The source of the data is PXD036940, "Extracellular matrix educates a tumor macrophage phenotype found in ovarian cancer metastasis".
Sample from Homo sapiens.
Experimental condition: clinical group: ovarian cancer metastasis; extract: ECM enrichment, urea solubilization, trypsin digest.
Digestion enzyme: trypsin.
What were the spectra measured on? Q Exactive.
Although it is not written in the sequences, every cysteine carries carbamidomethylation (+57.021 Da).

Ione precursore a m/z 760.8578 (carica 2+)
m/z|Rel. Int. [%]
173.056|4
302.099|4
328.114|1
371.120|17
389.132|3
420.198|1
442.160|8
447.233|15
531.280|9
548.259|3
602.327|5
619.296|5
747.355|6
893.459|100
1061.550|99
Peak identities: y5 at 602.327; y8 +PGH at 893.459; y8^2 at 447.233; y10 +PA at 1061.550; y10^2 at 531.280; b1 +(carb)-E at 173.056; b2 +E at 302.099; b3 +S at 389.132; b3-18 at 371.120; b4-18 at 442.160; int PGHQ at 420.198; int PGHQQ at 548.259; int PGHQQA at 619.296
Interpretation: (carb)-EESAPAPGHQQAQK (confidence 40%)